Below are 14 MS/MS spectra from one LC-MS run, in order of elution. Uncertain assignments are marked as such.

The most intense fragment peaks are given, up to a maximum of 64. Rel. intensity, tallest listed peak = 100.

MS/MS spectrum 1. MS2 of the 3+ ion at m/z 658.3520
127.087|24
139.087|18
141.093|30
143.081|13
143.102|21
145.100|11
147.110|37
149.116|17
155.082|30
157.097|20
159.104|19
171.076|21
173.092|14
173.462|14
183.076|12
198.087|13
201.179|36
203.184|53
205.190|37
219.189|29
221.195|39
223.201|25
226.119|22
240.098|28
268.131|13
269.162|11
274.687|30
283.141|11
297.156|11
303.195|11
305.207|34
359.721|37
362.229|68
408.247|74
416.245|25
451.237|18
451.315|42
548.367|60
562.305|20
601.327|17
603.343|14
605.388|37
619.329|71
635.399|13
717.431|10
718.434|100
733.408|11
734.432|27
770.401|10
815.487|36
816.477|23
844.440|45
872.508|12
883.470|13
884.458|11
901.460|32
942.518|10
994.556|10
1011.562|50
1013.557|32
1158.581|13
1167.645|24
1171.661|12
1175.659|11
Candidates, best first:
1) (+304.21)-GP(+15.99)SGPQGP(+15.99)SGPP(+15.99)GPK(+304.21) (prob. 75%)
2) something else (prob. 25%)
Observed mass: 1972.034 Da
Explained peaks:
718.434 → y4
408.247 → y5(2+)
619.329 → b4
362.229 → b1
548.367 → y2
844.440 → b6
451.315 → y1
605.388 → y3
359.721 → y4(2+)
815.487 → y5
901.460 → b7
155.082 → int. GP
274.687 → y2(2+)
127.087 → int. GP-CO
226.119 → int. PQ
171.076 → int. GP(+15.99)
562.305 → b3
143.081 → int. GP(+15.99)-CO
872.508 → y6
303.195 → y3(2+)
942.518 → y7-NH3

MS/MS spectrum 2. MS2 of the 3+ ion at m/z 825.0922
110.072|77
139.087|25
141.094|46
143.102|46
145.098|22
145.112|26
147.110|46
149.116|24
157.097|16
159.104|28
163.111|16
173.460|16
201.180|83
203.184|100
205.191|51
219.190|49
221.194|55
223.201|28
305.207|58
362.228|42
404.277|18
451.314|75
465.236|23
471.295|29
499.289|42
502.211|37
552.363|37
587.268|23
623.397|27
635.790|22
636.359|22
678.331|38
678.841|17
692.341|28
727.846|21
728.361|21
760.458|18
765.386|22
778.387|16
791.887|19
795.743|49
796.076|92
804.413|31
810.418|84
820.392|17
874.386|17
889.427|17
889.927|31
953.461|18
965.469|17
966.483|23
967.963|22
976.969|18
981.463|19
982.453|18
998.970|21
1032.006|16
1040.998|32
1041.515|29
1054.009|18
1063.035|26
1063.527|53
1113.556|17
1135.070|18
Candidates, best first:
1) (+304.21)-GHHEAELTPLAQSHATK(+304.21), carrying a calcium ion in place of two protons (+37.947 Da) at an undetermined site (prob. 90%)
Observed mass: 2472.255 Da
Explained peaks:
810.418 → y12-H2O(2+)
110.072 → imm. H
451.314 → y1
305.207 → cleaved tag
499.289 → b2
362.228 → b1
552.363 → y2
502.211 → b6(2+)
471.295 → a2
623.397 → y3
765.386 → b4
760.458 → y4

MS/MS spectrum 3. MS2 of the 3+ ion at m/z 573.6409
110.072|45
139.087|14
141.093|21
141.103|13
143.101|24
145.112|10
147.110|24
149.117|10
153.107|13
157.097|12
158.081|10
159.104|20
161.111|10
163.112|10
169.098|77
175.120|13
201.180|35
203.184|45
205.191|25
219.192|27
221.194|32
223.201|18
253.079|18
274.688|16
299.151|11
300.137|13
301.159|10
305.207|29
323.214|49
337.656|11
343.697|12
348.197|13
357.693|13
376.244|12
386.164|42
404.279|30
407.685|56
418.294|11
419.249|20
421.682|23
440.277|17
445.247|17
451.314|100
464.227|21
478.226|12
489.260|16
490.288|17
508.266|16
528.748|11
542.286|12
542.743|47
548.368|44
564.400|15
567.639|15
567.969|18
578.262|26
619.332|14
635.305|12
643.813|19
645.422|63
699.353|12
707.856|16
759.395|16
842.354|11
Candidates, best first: no confident match
Observed mass: 1717.901 Da

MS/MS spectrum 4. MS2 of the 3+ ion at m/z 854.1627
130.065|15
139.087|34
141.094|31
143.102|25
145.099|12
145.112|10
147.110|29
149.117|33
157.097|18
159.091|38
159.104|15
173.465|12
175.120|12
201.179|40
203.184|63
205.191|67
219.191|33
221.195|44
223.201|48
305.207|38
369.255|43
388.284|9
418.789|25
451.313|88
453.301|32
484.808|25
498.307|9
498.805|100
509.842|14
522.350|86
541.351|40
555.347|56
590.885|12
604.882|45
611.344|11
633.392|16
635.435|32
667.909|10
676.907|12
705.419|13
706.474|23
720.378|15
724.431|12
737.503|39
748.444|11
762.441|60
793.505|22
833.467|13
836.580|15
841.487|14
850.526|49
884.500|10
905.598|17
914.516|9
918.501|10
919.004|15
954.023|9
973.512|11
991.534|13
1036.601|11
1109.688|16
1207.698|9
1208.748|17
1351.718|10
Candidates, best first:
1) (+304.21)-K(+304.21)VC(+57.02)IVGSGNWGSAIAK(+304.21) via the M+1 peak (prob. 99%)
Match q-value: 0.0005 | Observed mass: 2559.466 Da (M+1 peak) | Order not fixed by the main ion series: none
Explained peaks:
498.805 → b3(2+)
451.313 → y1
522.350 → y2
762.441 → b9(2+)
555.347 → b4(2+)
850.526 → y6
604.882 → b5(2+)
369.255 → b1(2+)
737.503 → b1
159.091 → imm. W
635.435 → y3
418.789 → b2(2+)
706.474 → y4
793.505 → y5
157.097 → int. VG
1208.748 → b5
1109.688 → b4
633.392 → b6(2+)
919.004 → b12-H2O(2+) M+1
836.580 → b2
705.419 → b8(2+)
676.907 → b7(2+)
1036.601 → y7
918.501 → b12-H2O(2+)
1351.718 → y11
667.909 → b7-H2O(2+)
954.023 → b13-H2O(2+)

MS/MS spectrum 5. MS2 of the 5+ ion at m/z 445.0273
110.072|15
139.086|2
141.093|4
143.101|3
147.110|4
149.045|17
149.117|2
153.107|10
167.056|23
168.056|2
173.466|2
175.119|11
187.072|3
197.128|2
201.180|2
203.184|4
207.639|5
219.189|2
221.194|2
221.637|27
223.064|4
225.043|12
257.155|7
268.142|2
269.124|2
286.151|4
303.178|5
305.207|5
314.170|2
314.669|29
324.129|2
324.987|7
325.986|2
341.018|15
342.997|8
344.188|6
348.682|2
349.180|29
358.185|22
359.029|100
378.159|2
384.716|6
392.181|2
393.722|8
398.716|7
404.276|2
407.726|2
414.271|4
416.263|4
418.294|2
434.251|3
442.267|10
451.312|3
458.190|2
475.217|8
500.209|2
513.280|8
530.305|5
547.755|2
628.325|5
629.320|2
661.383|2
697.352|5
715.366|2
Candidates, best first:
1) (+304.21)-HADSVAELGEQIDNLQR + a sodium ion in place of a proton (+21.982 Da) (site open) (prob. 90%)
Observed mass: 2220.100 Da
Explained peaks:
349.180 → b4-H2O(2+)
314.669 → b3(2+)
221.637 → b1(2+)
358.185 → b4(2+)
110.072 → imm. H
175.119 → y1
442.267 → b1
513.280 → y4-NH3
257.155 → b2(2+)
398.716 → b5-H2O(2+)
303.178 → y2
530.305 → y4
697.352 → b4-H2O
628.325 → b3
286.151 → y2-NH3
416.263 → y3
414.271 → a1
187.072 → int. AD
407.726 → b5(2+)
715.366 → b4
547.755 → y9(2+)
314.170 → int. AEL

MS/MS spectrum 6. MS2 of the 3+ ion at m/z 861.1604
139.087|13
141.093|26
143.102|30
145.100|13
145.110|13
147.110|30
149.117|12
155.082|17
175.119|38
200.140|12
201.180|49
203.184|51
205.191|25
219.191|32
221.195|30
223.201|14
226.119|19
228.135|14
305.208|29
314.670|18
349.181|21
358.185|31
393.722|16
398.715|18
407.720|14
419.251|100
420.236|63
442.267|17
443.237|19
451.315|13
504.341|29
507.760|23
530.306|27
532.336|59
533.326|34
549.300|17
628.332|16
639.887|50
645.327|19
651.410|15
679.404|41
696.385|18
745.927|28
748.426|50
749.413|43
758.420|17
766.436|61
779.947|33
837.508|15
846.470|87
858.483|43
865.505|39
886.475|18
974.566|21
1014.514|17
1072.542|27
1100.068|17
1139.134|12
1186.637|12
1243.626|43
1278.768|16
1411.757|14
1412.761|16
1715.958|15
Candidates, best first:
1) (+304.21)-NLFSVPGAPDK(+304.21)PTVSSVTR via the M+1 peak (prob. 99%)
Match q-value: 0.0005 | Observed mass: 2580.459 Da (M+1 peak) | Order not fixed by the main ion series: P6-A8, P9-D10, T13-V14, S15-T18
Explained peaks:
419.251 → b1
846.470 → y8
766.436 → b4
532.336 → b2
639.887 → y9(2+)
748.426 → b4-H2O
749.413 → y7
858.483 → y14(2+)
679.404 → b3
865.505 → b5
175.119 → y1
504.341 → a2
745.927 → y11(2+)
226.119 → int. PGA
155.082 → int. PG
549.300 → y5
1278.768 → y9
1715.958 → y14
837.508 → a5
651.410 → a3

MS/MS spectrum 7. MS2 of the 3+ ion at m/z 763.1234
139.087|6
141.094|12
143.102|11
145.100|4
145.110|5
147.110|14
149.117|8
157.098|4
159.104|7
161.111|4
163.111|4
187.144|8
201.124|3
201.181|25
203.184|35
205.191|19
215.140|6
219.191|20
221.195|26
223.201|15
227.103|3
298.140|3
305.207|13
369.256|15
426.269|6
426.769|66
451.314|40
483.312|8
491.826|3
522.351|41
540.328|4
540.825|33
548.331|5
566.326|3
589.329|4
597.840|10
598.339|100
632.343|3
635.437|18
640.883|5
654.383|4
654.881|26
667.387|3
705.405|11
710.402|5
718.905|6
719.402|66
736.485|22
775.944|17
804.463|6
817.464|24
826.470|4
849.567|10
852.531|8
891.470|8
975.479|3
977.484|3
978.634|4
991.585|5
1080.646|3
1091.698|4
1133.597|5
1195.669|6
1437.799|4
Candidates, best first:
1) (+304.21)-K(+304.21)DIDDLELTLAK(+304.21) via the M+1 peak (prob. 99%)
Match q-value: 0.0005 | Observed mass: 2286.348 Da (M+1 peak) | Order not fixed by the main ion series: none
Explained peaks:
598.339 → b5(2+)
426.769 → b2(2+)
719.402 → b7(2+)
522.351 → y2
451.314 → y1
540.825 → b4(2+)
654.881 → b6(2+)
817.464 → b9-H2O(2+)
736.485 → y4
635.437 → y3
775.944 → b8(2+)
369.256 → b1(2+)
849.567 → y5
483.312 → b3(2+)
852.531 → b2
187.144 → int. LT-CO
215.140 → int. LT
1195.669 → b5
710.402 → b7-H2O(2+)
826.470 → b9(2+)
589.329 → b5-H2O(2+)
1437.799 → b7
1091.698 → y7
1080.646 → b4

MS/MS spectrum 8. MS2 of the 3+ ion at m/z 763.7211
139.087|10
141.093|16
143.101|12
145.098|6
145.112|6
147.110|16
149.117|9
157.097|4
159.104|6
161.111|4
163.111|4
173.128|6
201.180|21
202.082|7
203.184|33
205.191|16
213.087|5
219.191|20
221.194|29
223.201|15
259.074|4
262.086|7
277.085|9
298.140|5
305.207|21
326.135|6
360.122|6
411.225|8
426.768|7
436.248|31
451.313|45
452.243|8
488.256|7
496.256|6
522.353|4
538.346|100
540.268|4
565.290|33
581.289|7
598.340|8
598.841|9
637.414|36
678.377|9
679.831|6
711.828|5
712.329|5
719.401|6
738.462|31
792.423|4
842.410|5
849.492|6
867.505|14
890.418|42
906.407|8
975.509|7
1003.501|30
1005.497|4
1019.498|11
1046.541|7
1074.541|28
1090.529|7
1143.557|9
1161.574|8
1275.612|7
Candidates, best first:
1) (+304.21)-MEID(-18.01)DLASNM(+15.99)ETVSK(+304.21) (prob. 45%)
2) (+304.21)-MEIDD(-18.01)LASNM(+15.99)ETVSK(+304.21) (prob. 45%)
Observed mass: 2288.141 Da
Explained peaks for the leading candidate:
538.346 → y2
451.313 → y1
890.418 → b5
637.414 → y3
565.290 → b2
738.462 → y4
436.248 → b1
1003.501 → b6
1074.541 → b7
867.505 → y5
277.085 → int. M(+15.99)E
1143.557 → b8-H2O
678.377 → b3
1161.574 → b8
202.082 → int. SN
1046.541 → a7
1275.612 → b9
975.509 → a6
262.086 → int. NM(+15.99)
849.492 → y5-H2O
326.135 → int. ID(-18.01)D
259.074 → int. M(+15.99)E-H2O

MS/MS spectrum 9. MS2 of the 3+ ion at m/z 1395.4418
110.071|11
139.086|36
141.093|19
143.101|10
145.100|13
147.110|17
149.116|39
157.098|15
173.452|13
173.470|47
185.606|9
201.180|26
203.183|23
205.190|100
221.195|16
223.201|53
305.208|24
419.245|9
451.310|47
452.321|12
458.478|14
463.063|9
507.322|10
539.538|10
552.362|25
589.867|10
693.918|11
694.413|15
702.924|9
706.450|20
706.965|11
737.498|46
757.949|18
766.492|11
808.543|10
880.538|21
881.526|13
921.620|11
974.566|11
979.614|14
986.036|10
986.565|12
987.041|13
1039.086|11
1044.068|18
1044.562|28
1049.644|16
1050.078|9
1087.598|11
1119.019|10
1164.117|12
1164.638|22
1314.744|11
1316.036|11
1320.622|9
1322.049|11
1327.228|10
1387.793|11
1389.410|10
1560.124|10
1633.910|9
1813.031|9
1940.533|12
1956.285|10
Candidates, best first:
1) (+304.21)-K(+304.21)ALQEAHQQTLDDLQAEEDK(+304.21)VNTLTK(+304.21) via the M+1 peak (prob. 95%)
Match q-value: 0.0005 | Observed mass: 4183.304 Da (M+1 peak) | Order not fixed by the main ion series: Q4-E5, A6-H7, Q9-L11, L14-Q15, A16-D19, T23-L24
Explained peaks:
451.310 → y1
737.498 → b1
1044.562 → b13(2+) M+1
552.362 → y2
305.208 → cleaved tag
1164.638 → b15(2+)
880.538 → y5
706.450 → y7(2+)
757.949 → b8(2+)
1044.068 → b13(2+)
694.413 → b7(2+) M+1
979.614 → y6
1164.117 → y15(2+)
986.565 → b12(2+)
452.321 → b3-H2O(2+)
921.620 → b3
693.918 → b7(2+)
110.071 → imm. H
766.492 → y4
808.543 → b2
589.867 → b5(2+)
1389.410 → p-NH3(3+)

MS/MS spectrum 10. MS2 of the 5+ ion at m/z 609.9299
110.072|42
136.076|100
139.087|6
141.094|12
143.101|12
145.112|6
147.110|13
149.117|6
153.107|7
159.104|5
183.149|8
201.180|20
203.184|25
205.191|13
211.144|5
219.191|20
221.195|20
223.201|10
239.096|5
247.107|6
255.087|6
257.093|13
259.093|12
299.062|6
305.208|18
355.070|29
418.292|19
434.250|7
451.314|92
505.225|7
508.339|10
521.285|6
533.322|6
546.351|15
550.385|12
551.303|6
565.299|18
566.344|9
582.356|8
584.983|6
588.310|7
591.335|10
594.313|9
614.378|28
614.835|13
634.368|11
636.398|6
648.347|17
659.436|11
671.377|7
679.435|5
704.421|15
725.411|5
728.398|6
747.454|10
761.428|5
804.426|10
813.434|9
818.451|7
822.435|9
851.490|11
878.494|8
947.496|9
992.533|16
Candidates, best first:
1) (+304.21)-ESLIMNHVLNTSHLASSYQYK(+304.21) via the M+2 peak (prob. 95%)
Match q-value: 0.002 | Observed mass: 3044.613 Da (M+2 peak) | Order not fixed by the main ion series: T11-S12, A15-Q19
Explained peaks:
136.076 → imm. Y
451.314 → y1
110.072 → imm. H
614.378 → y2
565.299 → b7(2+)
992.533 → b6
614.835 → b8(2+)
634.368 → b3
747.454 → b4
594.313 → b13(3+)
813.434 → b12-H2O(2+)
947.496 → b14(2+)
822.435 → b12(2+)
878.494 → b5
434.250 → b1
671.377 → b9(2+)
728.398 → b10(2+)
521.285 → b2
725.411 → y3-NH3

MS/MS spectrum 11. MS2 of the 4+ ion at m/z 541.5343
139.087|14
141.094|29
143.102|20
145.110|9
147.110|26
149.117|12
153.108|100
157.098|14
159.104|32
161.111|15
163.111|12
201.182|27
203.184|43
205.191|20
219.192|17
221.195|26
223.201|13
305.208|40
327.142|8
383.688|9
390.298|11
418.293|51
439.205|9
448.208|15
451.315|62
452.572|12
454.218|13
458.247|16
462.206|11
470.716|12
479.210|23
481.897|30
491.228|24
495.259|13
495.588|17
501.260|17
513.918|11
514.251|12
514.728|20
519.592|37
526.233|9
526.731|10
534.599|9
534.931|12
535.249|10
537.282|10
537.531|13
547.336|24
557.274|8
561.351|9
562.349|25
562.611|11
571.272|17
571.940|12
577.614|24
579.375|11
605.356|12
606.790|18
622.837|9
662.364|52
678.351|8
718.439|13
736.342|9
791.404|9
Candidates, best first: unassigned
Observed mass: 2162.108 Da

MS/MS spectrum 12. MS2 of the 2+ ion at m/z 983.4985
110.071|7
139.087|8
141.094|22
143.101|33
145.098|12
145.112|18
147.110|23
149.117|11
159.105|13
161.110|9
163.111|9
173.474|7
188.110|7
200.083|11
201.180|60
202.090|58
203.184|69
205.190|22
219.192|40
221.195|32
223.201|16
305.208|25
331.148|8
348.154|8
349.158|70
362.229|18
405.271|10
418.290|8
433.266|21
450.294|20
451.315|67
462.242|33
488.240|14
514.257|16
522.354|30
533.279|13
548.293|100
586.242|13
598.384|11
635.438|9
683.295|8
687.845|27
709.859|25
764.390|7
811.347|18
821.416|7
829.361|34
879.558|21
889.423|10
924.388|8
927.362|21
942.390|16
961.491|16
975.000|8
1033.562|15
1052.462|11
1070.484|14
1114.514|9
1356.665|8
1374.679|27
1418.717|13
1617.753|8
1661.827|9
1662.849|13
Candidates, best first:
1) (+304.21)-GADPEDVITGAFK(+304.21) + a calcium ion in place of two protons (+37.947 Da) (site open) (prob. 90%)
Observed mass: 1964.982 Da
Explained peaks:
548.293 → b3
451.315 → y1
709.859 → y10(2+)
433.266 → b2
927.362 → b6
362.229 → b1
1418.717 → y10
598.384 → y2
405.271 → a2
975.000 → p-NH3(2+)

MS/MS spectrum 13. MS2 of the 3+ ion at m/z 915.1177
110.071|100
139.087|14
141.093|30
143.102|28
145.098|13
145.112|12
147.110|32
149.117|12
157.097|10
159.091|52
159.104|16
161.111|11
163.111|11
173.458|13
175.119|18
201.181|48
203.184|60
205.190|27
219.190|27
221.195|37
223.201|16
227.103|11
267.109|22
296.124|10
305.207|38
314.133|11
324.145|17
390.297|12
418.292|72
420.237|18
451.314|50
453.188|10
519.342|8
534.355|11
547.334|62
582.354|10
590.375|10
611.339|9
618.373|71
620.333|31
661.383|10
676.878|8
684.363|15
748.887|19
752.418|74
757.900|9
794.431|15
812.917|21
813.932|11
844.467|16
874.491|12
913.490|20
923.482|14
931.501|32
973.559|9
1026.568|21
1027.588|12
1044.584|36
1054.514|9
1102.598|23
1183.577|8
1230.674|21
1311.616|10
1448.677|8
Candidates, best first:
1) (+304.21)-LEAPESIWHEQM(+15.99)EMEMK(+304.21) via the M+1 peak (prob. 50%)
2) (+304.21)-LEAPESIWHEQMEM(+15.99)EMK(+304.21) via the M+1 peak (prob. 50%)
Observed mass: 2742.331 Da (M+1 peak)
Explained peaks for the leading candidate:
110.071 → imm. H
418.292 → b1
618.373 → b3
547.334 → b2
159.091 → imm. W
451.314 → y1
1044.584 → b7
931.501 → b6
267.109 → int. HE
1230.674 → b8
812.917 → b11(2+)
1026.568 → b7-H2O
913.490 → b6-H2O
748.887 → b10(2+)
324.145 → int. WH
844.467 → b5
684.363 → b9(2+)
390.297 → a1
227.103 → int. PE
314.133 → int. PES
590.375 → a3
1311.616 → y8-CH4SO
296.124 → int. PES-H2O
582.354 → y2
453.188 → int. WHE
1054.514 → y6-CH4SO
1448.677 → y9-CH4SO
519.342 → a2

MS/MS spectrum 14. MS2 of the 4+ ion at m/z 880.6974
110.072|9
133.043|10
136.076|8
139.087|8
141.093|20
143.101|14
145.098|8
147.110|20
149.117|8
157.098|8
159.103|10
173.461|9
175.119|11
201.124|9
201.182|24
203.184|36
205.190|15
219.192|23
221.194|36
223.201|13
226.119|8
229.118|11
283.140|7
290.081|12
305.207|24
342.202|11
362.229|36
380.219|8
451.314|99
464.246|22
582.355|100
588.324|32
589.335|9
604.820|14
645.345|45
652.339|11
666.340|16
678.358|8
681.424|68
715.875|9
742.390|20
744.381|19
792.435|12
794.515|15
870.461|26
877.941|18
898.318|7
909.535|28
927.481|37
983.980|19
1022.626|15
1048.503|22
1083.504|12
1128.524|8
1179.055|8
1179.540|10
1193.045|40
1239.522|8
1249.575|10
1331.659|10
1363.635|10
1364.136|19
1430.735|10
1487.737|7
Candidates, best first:
1) (+304.21)-GPEGPQGPP(+15.99)GHVGPP(+15.99)GPDEC(+57.02)EILDIVMK(+304.21) (prob. 65%)
2) something else (prob. 35%)
Observed mass: 3518.760 Da
Explained peaks:
582.355 → y2
451.314 → y1
681.424 → y3
645.345 → b4
1193.045 → b21(2+)
927.481 → b7
362.229 → b1
588.324 → b3
909.535 → y5
870.461 → b6
1048.503 → b19(2+)
742.390 → b5
1364.136 → b24(2+) M+1
744.381 → b13(2+)
983.980 → b18(2+)
877.941 → b16(2+)
666.340 → b11(2+)
1022.626 → y6
794.515 → y4
290.081 → int. EC(+57.02)
342.202 → int. ILD
229.118 → int. LD
133.043 → imm. C(cam)
1430.735 → b12
1331.659 → b11
1249.575 → b22(2+)
1363.635 → b24(2+)
110.072 → imm. H
715.875 → b12(2+)
201.124 → int. LD-CO
226.119 → int. PQ
1128.524 → b20(2+)
157.098 → int. VG
283.140 → int. GPQ
1487.737 → b13

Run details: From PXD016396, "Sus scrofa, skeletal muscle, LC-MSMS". The sample was taken from Sus scrofa domesticus. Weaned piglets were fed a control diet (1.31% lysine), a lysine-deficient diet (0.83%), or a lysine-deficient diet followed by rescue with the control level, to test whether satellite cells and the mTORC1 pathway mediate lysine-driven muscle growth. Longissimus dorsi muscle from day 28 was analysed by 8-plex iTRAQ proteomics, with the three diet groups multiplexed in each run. Experimental condition: run type: fraction series; strain: Duroc x Landrace x Large White crossbred; material: longissimus dorsi skeletal muscle; multiplexed diets: control (1.31% lysine), lysine deficiency (0.83% lysine), lysine rescue, pooled reference; fraction: 10. The protease here was trypsin. Setup: Orbitrap Fusion, HCD.